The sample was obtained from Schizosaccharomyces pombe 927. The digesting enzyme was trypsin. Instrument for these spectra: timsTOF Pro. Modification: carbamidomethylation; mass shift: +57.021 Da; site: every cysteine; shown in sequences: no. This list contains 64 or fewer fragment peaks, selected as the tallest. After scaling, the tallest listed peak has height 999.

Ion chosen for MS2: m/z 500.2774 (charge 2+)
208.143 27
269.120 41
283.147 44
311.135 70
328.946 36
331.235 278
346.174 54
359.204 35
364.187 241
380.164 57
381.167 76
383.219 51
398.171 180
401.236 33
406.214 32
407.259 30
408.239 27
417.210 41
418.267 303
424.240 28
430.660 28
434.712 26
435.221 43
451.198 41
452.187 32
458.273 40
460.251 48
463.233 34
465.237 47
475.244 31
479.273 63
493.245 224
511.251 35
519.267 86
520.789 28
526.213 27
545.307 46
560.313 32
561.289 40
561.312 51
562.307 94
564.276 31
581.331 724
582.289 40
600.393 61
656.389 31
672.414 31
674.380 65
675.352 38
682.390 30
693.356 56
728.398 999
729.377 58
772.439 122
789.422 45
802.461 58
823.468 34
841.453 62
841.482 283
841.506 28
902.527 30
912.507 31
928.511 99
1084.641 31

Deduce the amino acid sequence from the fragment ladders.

Precursor m/z 500.2774, charge 2+, neutral mass 998.540 Da.

For the y series, read from the C-terminus and start from water plus a proton (19.018):
y 331.235: +312.217 = maybe R + R
y 418.267: +87.032 = S
y 581.331: +163.064 = Y
y 728.398: +147.067 = F
y 841.482: +113.084 = L/I
y 928.511: +87.029 = S
What remains between the final y ion and the whole peptide (MH+)? 71.04 = A

Sequence with mass gaps: ASLFYS[312.217 Da]. Mass does not tell L from I, so L stands for either.

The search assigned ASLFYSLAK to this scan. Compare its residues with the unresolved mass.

312.217: LAK, 312.216 by calculation
The whole peptide comes to 998.544 Da, against 998.540 measured.

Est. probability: 99%
Fragment annotation: y3+ at 331.235; YSL-H2O internal at 346.174; YSL internal at 364.187; FYS internal at 398.171; y4-NH3+ at 401.236; y4+ at 418.267; YSLA internal at 435.221; SLFY internal at 511.251; b5-H2O+ at 564.276; y5+ at 581.331; b5+ at 582.289; y6+ at 728.398; y7-H2O+ at 823.468; y7+ at 841.482; y8+ at 928.511